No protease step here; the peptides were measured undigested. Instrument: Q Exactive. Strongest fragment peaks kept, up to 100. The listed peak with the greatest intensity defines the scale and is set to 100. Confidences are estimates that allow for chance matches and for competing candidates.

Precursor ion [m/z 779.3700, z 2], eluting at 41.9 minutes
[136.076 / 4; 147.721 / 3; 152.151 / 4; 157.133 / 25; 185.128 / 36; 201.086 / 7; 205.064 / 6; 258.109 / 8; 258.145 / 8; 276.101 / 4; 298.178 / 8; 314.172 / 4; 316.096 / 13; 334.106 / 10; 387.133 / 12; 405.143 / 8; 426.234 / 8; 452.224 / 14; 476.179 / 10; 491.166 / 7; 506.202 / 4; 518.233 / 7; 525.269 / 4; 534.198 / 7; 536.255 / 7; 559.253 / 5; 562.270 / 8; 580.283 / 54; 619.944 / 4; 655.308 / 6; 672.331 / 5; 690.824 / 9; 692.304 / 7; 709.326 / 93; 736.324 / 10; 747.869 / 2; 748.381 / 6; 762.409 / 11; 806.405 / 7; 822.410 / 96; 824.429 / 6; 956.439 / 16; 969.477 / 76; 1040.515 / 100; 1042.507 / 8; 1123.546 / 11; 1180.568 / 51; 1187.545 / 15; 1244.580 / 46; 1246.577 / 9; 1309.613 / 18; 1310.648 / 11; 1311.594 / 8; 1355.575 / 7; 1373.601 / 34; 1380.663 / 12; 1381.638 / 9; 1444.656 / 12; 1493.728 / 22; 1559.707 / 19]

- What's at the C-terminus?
  Tyrosine, i.e. Y.

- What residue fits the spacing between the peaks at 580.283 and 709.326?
  Gap of 129.043 observed, consistent with residue mass 129.043 for glutamate (E).

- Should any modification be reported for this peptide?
  Yes, modified as follows: oxidation on M5.

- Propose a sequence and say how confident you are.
    IAEGM[+15.9949]AFIEQRNY: 0.99

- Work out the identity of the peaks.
  1040.515 [y8], 822.410 [y6], 709.326 [y5], 969.477 [y7], 580.283 [y4], 1180.568 [y10-CH4SO], 1244.580 [y10], 185.128 [b2], 1373.601 [y11], 157.133 [a2], 1309.613 [y11-CH4SO], 1187.545 [y9], 452.224 [y3], 316.096 [internal EGM[+15.9949]-H2O], 1444.656 [y12], 1123.546 [y9-CH4SO], 736.324 [b7], 334.106 [internal EGM[+15.9949]], 562.270 [y4-H2O], 258.109 [internal EQ], 405.143 [internal AEGM[+15.9949]], 201.086 [internal AE], 692.304 [y5-NH3], 518.233 [b5], 205.064 [internal GM[+15.9949]], 672.331 [b7-CH4SO], 525.269 [b6-CH4SO], 314.172 [b3], 136.076 [Imm-Y], 276.101 [internal GM[+15.9949]A]

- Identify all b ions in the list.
  b2, b3, b5 and b7.

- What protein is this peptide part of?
  Tyrosine-protein kinase HCK (HCK, P08631), residues 365 to 377.

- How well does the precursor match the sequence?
  The calculated m/z equals 779.3719; accordingly, the error equals -2.5 ppm.

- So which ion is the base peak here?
  m/z 1040.515 is assigned as y8, that is, the last 8 residues (AFIEQRNY), charge 1+.